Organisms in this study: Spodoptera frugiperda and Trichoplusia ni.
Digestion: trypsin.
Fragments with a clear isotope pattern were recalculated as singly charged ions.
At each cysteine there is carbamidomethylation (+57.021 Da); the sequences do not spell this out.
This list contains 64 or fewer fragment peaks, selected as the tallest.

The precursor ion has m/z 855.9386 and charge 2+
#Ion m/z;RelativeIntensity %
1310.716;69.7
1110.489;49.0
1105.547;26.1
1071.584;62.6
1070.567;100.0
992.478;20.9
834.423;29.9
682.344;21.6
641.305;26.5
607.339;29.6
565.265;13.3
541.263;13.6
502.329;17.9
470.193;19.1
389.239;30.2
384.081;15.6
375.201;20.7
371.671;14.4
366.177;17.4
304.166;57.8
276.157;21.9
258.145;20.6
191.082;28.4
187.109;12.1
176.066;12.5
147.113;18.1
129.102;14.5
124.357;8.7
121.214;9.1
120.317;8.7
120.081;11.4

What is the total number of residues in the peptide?
The peptide has 15 residues.

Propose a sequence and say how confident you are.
{"(carb)-FLAEHPGGEEVLLEK": 0.90}

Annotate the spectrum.
  147.113 y1
  276.157 y2
  389.239 y3
  502.329 y4
  1070.567 y10
  191.082 b1
  304.166 b2
  375.201 b3
  641.305 b5
  1110.489 b10
  129.102 y1-18
  258.145 y2-18
  120.081 F immonium

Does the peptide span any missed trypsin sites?
None.

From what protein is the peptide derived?
Cytochrome b5 (LOC118263112, A0A2H1VTT2, Spodoptera frugiperda), residues 38 to 52; it is shared, with other genes numbering 1.